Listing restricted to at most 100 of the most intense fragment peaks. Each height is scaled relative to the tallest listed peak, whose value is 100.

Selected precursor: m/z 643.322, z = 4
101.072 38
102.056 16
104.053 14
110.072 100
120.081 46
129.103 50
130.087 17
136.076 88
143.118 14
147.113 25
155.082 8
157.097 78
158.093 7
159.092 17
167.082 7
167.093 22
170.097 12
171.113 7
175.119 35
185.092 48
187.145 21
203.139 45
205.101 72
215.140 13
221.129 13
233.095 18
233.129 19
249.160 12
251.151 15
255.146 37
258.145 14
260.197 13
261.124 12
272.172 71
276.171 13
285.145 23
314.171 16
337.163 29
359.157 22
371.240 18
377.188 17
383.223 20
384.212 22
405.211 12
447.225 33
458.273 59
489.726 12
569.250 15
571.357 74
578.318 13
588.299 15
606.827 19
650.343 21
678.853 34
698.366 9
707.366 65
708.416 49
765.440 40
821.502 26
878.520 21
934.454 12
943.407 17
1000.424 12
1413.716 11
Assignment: TMQAHPYNTLGGSGNYLH[Carbamidomethyl]LSVPR (confidence 90%)
Formula: C112H172N34O34S
Explained intensity: 59%
Cleavages seen: 15 of 22
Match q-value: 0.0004
Organism: Equus caballus
Precursor neutral mass: 2569.259 Da
Order not fixed by the main ion series: T1-M2, Q3-H5, P6-N8, T9-L10, N15-Y16
Fragment annotation:
101.072  imm Q
104.053  imm M
110.072  imm H
136.076  imm Y
143.118  int LG-CO
158.093  y_1-NH3
171.113  int LG
175.119  y_1
187.145  int TL-CO
205.101  a_2
215.140  int TL
221.129  y_4-NH3 2+
233.095  b_2
233.129  int PY-CO
255.146  y_2-NH3
261.124  int PY
272.172  y_2
337.163  int QAH
371.240  y_3
383.223  y_6 2+
458.273  y_4
569.250  b_5
571.357  y_5
578.318  y_9 2+
606.827  y_10 2+
650.343  y_11 2+
678.853  y_12 2+
698.366  y_13-H2O 2+
707.366  y_13 2+
765.440  y_6
878.520  y_7
943.407  b_8
1413.716  y_13

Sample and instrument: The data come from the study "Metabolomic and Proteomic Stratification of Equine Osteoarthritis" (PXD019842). The material is from Equus caballus. Experimental condition: material: synovial fluid; extract: ProteoMiner depleted. The digest was prepared with trypsin. Acquisition was done on Q Exactive.